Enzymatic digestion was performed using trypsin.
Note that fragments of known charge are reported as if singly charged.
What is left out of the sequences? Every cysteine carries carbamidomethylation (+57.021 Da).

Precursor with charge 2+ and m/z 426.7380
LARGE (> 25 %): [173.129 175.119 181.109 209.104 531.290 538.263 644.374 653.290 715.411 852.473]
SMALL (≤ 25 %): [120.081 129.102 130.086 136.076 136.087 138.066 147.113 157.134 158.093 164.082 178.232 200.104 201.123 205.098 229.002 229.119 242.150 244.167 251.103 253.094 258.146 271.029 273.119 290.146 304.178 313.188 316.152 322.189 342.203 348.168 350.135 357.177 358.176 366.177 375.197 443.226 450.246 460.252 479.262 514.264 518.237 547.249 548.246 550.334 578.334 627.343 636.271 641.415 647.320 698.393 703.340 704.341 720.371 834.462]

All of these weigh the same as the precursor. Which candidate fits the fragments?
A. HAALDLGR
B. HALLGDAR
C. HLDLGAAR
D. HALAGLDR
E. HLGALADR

HALAGLDR, labeled D. Matching the b and y ions to the spectrum gives 5 for A, 6 for B, 4 for C, 9 for D and 3 for E.

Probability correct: 99%
Identified fragments: 715.41 -> y7, 644.37 -> y6, 209.10 -> b2, 175.12 -> y1, 181.11 -> a2, 852.47 -> precursor, 531.29 -> y5, 304.18 -> b3-H2O, 460.25 -> y4, 201.12 -> LD-CO internal, 273.12 -> y2-NH3, 290.15 -> y2, 322.19 -> b3, 158.09 -> y1-NH3, 443.23 -> y4-NH3, 313.19 -> ALAG internal, 357.18 -> AGLD internal, 242.15 -> LAG internal, 627.34 -> y6-NH3, 514.26 -> y5-NH3, 450.25 -> b5, 229.12 -> LD internal